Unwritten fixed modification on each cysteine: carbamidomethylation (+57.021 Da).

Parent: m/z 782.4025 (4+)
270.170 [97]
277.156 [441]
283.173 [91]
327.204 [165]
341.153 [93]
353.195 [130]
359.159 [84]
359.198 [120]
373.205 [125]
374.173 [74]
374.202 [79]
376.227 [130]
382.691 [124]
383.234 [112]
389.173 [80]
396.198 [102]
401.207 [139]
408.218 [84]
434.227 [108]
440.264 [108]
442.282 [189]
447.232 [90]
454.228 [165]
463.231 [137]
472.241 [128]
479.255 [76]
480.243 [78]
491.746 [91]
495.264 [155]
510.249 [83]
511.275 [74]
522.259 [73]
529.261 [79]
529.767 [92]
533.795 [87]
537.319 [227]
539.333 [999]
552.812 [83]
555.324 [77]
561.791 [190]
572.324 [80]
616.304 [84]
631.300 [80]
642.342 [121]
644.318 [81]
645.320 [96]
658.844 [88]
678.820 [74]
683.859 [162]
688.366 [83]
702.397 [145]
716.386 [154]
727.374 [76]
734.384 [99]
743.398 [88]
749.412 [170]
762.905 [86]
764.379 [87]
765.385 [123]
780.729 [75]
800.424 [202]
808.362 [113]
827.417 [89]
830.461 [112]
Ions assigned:
y3: 359.198
y6: 727.374
y14^2: 762.905
y15^2: 827.417
b2: 277.156
b6: 764.379
b6^2: 382.691
b11^2: 645.320
b6-NH3^2: 374.173
b8-NH3^2: 479.255
Peptide call: LYMEARPLEEGLAEAIDDGRIGPRDDPK (confidence 90%)
Chemical formula: C134H216N38O46S
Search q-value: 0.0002
Measured neutral mass: 3125.581 Da

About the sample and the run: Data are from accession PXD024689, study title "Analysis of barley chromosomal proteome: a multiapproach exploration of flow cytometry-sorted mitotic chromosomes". Sample source (organism): Hordeum vulgare. Sample details: strain: Morex. Proteolytic enzyme: trypsin. Measured on maXis.